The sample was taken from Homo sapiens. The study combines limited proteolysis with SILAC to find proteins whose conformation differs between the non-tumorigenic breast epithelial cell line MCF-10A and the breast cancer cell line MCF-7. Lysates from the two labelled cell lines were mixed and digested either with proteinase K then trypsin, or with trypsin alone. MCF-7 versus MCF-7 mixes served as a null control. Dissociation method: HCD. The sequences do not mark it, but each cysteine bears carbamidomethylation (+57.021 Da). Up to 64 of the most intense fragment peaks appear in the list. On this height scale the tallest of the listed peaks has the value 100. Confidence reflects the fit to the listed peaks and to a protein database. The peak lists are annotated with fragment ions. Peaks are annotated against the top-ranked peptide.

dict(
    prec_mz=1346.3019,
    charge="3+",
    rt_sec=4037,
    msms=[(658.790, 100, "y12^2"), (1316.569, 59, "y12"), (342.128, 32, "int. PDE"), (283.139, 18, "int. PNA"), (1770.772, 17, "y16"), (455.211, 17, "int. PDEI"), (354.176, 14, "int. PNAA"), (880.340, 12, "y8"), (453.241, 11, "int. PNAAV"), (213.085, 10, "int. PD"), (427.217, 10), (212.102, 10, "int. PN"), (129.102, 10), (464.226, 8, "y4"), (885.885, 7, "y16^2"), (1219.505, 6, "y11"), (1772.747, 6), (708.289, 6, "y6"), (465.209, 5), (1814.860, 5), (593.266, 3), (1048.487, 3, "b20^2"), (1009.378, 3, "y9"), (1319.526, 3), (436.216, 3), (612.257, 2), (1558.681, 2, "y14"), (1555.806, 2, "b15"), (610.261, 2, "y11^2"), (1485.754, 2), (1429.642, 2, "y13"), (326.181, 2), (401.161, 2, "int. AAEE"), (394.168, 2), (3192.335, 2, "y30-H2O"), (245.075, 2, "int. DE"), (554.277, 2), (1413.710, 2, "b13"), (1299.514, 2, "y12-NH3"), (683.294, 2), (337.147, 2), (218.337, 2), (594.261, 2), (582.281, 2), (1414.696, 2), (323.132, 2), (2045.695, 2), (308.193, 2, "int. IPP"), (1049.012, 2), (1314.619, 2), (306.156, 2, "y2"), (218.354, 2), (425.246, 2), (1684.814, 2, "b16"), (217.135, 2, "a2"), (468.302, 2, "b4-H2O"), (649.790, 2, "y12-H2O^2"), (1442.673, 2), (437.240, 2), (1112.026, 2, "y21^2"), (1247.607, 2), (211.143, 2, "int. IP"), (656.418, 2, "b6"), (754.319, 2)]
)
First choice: MIKLGLGIDEDEVAAEEPNAAVPDEIPPLEGDEDASRM via the M+1 peak 75% / MIKLGLGIDEDEVAAEEPN(+0.98)AAVPDEIPPLEGDEDASRM 15%
Taxon: Homo sapiens